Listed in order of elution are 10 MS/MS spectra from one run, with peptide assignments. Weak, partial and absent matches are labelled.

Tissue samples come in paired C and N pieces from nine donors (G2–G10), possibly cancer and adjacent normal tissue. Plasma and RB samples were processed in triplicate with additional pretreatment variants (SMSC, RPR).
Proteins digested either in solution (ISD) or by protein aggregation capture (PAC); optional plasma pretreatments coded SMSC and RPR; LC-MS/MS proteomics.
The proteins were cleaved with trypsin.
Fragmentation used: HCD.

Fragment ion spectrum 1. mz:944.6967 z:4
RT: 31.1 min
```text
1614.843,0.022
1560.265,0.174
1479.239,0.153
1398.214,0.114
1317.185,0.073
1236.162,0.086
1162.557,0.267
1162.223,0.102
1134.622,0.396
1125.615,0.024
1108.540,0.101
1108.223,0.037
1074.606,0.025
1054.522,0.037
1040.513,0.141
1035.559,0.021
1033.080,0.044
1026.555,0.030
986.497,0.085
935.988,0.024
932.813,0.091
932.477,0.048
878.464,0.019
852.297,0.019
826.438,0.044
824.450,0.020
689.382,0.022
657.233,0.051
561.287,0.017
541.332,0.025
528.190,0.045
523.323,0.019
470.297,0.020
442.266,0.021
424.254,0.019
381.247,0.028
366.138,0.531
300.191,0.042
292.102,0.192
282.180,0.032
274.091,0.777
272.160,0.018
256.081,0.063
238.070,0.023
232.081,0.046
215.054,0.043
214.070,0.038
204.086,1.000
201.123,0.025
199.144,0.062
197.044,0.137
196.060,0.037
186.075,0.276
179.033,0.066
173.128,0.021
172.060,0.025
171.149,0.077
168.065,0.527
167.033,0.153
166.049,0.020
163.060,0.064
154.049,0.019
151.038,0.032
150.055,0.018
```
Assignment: VVTVAALGTN(HexNAc3Hex5NeuAc1)ISIHKDEIGK
How sure: 90%
Could also be: none in contention
Bond coverage: 8 of 19
Annotated peaks: 168.065 oxonium HexNAc-2H2O | 171.149 a2 | 173.128 internal VT-CO | 186.075 oxonium HexNAc-H2O | 199.144 b2 | 201.123 internal VT | 204.086 oxonium HexNAc | 272.160 internal TVA | 274.091 oxonium NeuAc-H2O | 282.180 b3-H2O | 292.102 oxonium NeuAc | 300.191 b3 | 366.138 oxonium HexHexNAc | 381.247 b4-H2O | 470.297 b5 | 523.323 b6-H2O | 528.190 oxonium Hex2HexNAc | 541.332 b6 | 561.287 y5 | 657.233 oxonium HexHexNAcNeuAc | 689.382 y6 | 824.450 Y2^3 | 826.438 y7 | 878.464 Y3^3 | 932.477 Y4^3 | 932.813 Y4^3 isotope | 986.497 Y5^3 | 1026.555 y9 | 1033.080 Y0^2 | 1134.622 Y1^2 | 1236.162 Y2^2 | 1317.185 Y3^2 | 1398.214 Y4^2 | 1479.239 Y5^2

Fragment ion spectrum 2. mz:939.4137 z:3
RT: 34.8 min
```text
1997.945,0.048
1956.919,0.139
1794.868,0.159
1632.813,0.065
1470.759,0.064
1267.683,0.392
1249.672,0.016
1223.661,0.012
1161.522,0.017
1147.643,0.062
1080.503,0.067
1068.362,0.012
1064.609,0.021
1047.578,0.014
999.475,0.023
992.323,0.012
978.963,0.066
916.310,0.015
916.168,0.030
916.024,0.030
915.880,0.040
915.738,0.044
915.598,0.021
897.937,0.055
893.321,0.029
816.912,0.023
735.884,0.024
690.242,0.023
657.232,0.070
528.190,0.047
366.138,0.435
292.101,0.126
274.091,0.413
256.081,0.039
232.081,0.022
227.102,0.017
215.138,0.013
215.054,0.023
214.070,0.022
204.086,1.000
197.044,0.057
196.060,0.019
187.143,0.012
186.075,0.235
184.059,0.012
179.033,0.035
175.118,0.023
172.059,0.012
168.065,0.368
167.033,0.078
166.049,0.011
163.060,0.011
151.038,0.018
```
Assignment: TLTLFN(HexNAc4Hex4NeuAc1)VTR
How sure: 90%
Could also be: none in contention
Bond coverage: 2 of 8
Annotated peaks: 168.065 oxonium HexNAc-2H2O | 175.118 y1 | 186.075 oxonium HexNAc-H2O | 187.143 a2 | 204.086 oxonium HexNAc | 215.138 b2 | 274.091 oxonium NeuAc-H2O | 292.101 oxonium NeuAc | 366.138 oxonium HexHexNAc | 528.190 oxonium Hex2HexNAc | 657.232 oxonium HexHexNAcNeuAc | 735.884 Y2^2 | 816.912 Y3^2 | 897.937 Y4^2 | 978.963 Y5^2 | 1064.609 Y0 | 1267.683 Y1 | 1470.759 Y2 | 1632.813 Y3 | 1794.868 Y4 | 1956.919 Y5

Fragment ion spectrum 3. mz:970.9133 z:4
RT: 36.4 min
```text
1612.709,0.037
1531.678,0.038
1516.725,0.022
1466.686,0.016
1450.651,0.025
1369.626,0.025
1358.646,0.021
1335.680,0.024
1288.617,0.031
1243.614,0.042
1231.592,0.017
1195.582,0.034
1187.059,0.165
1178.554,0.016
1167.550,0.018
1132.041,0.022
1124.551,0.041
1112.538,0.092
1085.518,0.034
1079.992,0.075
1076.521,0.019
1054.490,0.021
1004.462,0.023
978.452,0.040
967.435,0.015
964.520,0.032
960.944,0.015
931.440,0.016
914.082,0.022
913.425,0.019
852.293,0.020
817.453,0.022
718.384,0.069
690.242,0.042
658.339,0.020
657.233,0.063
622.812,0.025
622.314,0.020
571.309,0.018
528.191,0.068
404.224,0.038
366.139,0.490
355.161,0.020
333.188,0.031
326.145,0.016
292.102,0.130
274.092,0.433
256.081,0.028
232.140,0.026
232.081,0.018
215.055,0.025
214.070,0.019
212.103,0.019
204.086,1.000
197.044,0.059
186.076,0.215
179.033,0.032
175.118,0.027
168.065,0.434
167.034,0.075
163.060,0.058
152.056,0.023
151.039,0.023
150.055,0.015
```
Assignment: ITPNNN(HexNAc3Hex5NeuAc1)GTYAC(cam)FVSNLATGR
How sure: 90%
Could also be: none in contention
Bond coverage: 12 of 19
Annotated peaks: 168.065 oxonium HexNAc-2H2O | 175.118 y1 | 186.076 oxonium HexNAc-H2O | 204.086 oxonium HexNAc | 212.103 internal PN | 232.140 y2 | 274.092 oxonium NeuAc-H2O | 292.102 oxonium NeuAc | 326.145 internal PNN | 333.188 y3 | 366.139 oxonium HexHexNAc | 404.224 y4 | 528.191 oxonium Hex2HexNAc | 657.233 oxonium HexHexNAcNeuAc | 718.384 y7 | 817.453 y8 | 913.425 Y3^3 | 964.520 y9 | 967.435 Y4^3 | 978.452 y18^2 | 1085.518 Y0^2 | 1124.551 y10 | 1178.554 y11-NH3 | 1187.059 Y1^2 | 1195.582 y11 | 1358.646 y12 | 1369.626 Y3^2 | 1450.651 Y4^2 | 1516.725 y14 | 1531.678 Y5^2

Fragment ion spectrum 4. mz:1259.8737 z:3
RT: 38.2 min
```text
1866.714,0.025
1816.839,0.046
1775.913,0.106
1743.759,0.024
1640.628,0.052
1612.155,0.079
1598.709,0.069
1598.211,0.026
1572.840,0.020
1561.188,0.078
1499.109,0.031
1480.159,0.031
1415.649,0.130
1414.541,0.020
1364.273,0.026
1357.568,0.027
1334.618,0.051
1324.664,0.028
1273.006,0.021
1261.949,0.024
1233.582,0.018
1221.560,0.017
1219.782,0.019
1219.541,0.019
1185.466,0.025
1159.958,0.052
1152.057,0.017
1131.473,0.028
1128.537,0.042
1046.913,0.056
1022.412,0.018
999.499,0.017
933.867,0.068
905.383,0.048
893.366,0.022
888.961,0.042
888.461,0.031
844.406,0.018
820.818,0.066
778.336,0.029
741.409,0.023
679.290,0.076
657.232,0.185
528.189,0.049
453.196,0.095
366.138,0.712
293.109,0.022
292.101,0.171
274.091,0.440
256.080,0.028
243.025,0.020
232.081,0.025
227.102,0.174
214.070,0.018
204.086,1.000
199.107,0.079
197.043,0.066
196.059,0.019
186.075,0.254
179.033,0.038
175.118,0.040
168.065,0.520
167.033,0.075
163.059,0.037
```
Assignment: unassigned

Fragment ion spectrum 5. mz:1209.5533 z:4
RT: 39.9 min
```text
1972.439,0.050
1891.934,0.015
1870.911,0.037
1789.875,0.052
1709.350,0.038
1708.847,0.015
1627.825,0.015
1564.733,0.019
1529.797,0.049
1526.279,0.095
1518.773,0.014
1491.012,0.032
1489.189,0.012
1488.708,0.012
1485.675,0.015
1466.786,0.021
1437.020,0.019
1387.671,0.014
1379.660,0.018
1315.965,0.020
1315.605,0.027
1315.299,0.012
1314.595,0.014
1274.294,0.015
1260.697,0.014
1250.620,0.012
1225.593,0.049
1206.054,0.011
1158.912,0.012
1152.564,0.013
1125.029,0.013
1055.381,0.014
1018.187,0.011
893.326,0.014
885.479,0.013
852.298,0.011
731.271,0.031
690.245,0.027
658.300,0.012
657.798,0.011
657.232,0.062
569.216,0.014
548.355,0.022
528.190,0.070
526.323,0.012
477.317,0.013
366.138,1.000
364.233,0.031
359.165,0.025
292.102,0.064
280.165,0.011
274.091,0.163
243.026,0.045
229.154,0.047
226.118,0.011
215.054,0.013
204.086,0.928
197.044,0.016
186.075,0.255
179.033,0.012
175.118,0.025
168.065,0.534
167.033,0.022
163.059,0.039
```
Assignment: RSDSVILNVLYGPDAPTISPLNTSYR with an N-glycan of about 1986 Da, composition not settled, taking the precursor as the M+1 isotope peak
How sure: 90%
Could also be: none in contention
Annotated peaks: 168.065 oxonium HexNAc-2H2O | 175.118 y1 | 186.075 oxonium HexNAc-H2O | 204.086 oxonium HexNAc | 274.091 oxonium NeuAc-H2O | 292.102 oxonium NeuAc | 359.165 b3 | 366.138 oxonium HexHexNAc | 528.190 oxonium Hex2HexNAc | 657.232 oxonium HexHexNAcNeuAc | 885.479 b8 | 1260.697 b11 | 1526.279 Y1^2 | 1529.797 b14 | 1627.825 Y2^2 | 1708.847 Y3^2 | 1709.350 Y3^2 isotope | 1789.875 Y4^2 | 1870.911 Y5^2

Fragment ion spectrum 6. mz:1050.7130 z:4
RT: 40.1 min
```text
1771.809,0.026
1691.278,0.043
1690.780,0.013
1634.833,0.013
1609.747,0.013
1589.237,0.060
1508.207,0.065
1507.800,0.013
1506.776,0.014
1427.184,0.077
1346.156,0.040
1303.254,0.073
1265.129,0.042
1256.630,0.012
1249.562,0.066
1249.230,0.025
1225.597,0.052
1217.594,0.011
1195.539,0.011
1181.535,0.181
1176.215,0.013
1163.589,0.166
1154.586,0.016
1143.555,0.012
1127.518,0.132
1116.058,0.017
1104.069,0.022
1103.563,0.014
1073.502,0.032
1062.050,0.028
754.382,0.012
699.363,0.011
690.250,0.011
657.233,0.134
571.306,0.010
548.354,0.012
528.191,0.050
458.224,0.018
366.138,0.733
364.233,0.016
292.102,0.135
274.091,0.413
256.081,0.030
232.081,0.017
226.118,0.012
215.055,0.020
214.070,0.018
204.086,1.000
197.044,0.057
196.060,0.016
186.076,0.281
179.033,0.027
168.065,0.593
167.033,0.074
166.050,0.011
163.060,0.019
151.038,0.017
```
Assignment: VDKDLQSLEDILHQVEN(HexNAc4Hex6NeuAc1)K isolated at M+1
How sure: 90%
Could also be: none in contention
Bond coverage: 8 of 17
Annotated peaks: 168.065 oxonium HexNAc-2H2O | 186.076 oxonium HexNAc-H2O | 204.086 oxonium HexNAc | 274.091 oxonium NeuAc-H2O | 292.102 oxonium NeuAc | 364.233 internal ILH | 366.138 oxonium HexHexNAc | 458.224 b4 | 528.191 oxonium Hex2HexNAc | 571.306 b5 | 657.233 oxonium HexHexNAcNeuAc | 699.363 b6 | 754.382 y6 | 1062.050 Y0^2 | 1143.555 b10 | 1163.589 Y1^2 | 1256.630 b11 | 1265.129 Y2^2 | 1346.156 Y3^2 | 1427.184 Y4^2 | 1506.776 b13 | 1508.207 Y5^2 | 1634.833 b14

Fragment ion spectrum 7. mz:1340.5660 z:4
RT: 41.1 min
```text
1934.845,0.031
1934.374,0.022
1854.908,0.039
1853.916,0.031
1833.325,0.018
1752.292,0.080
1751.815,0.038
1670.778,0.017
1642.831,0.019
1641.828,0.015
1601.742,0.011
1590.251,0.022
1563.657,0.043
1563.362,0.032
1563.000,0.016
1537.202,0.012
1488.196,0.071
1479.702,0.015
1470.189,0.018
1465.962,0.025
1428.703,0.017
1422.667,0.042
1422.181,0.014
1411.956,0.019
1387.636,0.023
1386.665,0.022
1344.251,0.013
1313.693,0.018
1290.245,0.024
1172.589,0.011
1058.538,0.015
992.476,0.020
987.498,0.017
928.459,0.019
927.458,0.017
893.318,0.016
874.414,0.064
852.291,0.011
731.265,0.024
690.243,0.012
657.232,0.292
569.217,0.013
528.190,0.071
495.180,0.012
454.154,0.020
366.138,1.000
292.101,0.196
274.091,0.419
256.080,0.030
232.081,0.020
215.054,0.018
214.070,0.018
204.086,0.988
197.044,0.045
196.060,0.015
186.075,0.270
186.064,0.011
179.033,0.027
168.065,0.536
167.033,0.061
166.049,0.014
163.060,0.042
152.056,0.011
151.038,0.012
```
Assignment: N(HexNAc5Hex7Fuc1NeuAc1)ISDGFDGIPDNVDAALALPAHSYSGR
How sure: 90%
Could also be: none in contention
Bond coverage: 6 of 26
Annotated peaks: 168.065 oxonium HexNAc-2H2O | 186.075 oxonium HexNAc-H2O | 204.086 oxonium HexNAc | 274.091 oxonium NeuAc-H2O | 292.101 oxonium NeuAc | 366.138 oxonium HexHexNAc | 528.190 oxonium Hex2HexNAc | 657.232 oxonium HexHexNAcNeuAc | 874.414 y8 | 927.458 y18^2 | 987.498 y9 | 992.476 Y1^3 | 1058.538 y10 | 1313.693 y13 | 1386.665 Y0^2 | 1488.196 Y1^2 | 1641.828 y16 | 1642.831 y16 isotope | 1670.778 Y3^2 | 1853.916 y18 | 1854.908 y18 isotope

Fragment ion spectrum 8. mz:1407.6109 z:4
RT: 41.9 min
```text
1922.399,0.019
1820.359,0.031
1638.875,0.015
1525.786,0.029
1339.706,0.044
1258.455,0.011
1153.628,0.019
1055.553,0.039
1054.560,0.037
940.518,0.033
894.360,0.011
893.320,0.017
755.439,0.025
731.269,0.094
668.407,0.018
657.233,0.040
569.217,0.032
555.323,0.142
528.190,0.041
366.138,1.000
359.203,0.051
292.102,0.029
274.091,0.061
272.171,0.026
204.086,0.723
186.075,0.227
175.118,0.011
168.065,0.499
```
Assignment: no reliable match

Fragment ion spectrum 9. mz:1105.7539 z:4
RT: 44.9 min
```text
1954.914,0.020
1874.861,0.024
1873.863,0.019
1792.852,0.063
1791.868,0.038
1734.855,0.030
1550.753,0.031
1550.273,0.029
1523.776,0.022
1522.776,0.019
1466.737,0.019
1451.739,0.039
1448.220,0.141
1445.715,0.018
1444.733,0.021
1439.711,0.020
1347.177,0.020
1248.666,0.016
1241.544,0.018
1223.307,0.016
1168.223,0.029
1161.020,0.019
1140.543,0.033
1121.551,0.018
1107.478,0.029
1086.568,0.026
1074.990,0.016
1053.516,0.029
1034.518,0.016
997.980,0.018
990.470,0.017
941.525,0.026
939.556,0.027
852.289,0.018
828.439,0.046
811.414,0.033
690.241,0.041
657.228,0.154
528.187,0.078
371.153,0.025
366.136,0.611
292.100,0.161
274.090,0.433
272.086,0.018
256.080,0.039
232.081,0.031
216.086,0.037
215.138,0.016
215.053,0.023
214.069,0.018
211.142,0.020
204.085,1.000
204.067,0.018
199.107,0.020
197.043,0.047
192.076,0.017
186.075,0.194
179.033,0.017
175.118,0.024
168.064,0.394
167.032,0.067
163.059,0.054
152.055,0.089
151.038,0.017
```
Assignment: not identified

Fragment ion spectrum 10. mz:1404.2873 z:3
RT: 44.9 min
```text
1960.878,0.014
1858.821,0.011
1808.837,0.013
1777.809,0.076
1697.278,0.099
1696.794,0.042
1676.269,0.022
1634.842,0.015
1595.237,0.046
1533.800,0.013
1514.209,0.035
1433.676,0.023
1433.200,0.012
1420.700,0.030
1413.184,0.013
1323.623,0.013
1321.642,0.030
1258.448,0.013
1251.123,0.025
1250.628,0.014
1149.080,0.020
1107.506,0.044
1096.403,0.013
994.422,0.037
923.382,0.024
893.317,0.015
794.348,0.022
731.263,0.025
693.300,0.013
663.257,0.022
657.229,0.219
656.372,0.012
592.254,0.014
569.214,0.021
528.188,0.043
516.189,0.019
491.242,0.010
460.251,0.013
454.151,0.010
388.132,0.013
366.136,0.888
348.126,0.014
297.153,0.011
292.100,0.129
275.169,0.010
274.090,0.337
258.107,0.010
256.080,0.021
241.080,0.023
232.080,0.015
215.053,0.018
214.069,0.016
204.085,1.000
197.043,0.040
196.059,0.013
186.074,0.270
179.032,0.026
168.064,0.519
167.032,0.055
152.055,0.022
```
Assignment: FVN(HexNAc5Hex5NeuAc1)VTIVTILAETTSDNEK
How sure: 90%
Could also be: none in contention
Bond coverage: 10 of 18
Annotated peaks: 168.064 oxonium HexNAc-2H2O | 186.074 oxonium HexNAc-H2O | 204.085 oxonium HexNAc | 274.090 oxonium NeuAc-H2O | 292.100 oxonium NeuAc | 366.136 oxonium HexHexNAc | 460.251 b4 | 528.188 oxonium Hex2HexNAc | 592.254 y5 | 656.372 b6-H2O | 657.229 oxonium HexHexNAcNeuAc | 693.300 y6 | 794.348 y7 | 923.382 y8 | 994.422 y9 | 1107.506 y10 | 1149.080 Y1^2 | 1250.628 Y2^2 | 1251.123 Y2^2 isotope | 1321.642 y12 | 1420.700 y13 | 1533.800 y14 | 1634.842 y15